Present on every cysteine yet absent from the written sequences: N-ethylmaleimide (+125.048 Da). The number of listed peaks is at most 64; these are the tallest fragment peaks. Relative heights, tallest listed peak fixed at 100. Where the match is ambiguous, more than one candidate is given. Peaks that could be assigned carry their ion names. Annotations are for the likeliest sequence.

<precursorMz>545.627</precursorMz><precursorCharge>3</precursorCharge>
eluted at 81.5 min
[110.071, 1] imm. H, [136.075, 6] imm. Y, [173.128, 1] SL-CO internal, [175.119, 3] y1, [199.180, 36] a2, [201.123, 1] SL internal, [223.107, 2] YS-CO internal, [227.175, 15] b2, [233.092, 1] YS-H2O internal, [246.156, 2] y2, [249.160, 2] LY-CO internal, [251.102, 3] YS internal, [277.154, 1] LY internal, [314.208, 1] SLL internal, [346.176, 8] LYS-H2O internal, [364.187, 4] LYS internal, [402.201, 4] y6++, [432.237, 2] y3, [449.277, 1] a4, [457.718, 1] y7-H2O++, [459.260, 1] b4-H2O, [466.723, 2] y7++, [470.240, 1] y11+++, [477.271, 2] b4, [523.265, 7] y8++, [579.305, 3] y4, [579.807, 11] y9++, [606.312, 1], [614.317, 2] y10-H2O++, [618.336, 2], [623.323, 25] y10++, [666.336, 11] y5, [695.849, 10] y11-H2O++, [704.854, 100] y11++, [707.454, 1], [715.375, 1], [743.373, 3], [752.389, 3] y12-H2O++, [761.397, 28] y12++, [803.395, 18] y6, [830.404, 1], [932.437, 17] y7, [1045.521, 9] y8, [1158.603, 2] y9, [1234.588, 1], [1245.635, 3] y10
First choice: ILYSLLEHSFWAR
Match probability: 99%
Runners-up: none
Theoretical neutral mass: 1633.8617 Da; Matched intensity: 97%; Cleavages seen: 12 of 12; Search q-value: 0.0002; Observed mass: 1633.859 Da

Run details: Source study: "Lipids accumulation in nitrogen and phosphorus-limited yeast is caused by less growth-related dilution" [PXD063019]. Species in the dataset: Yarrowia lipolytica and Rhodotorula toruloides. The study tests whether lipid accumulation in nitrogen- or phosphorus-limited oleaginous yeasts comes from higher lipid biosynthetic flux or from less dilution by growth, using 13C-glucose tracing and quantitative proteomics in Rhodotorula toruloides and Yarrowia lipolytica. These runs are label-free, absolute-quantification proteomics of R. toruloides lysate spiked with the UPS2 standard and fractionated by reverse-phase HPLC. Sample conditions: strain: IFO0880; material: cells; method: label-free data-dependent acquisition, Orbitrap Fusion Lumos. Proteins were proteolysed with trypsin. Acquired with HCD fragmentation.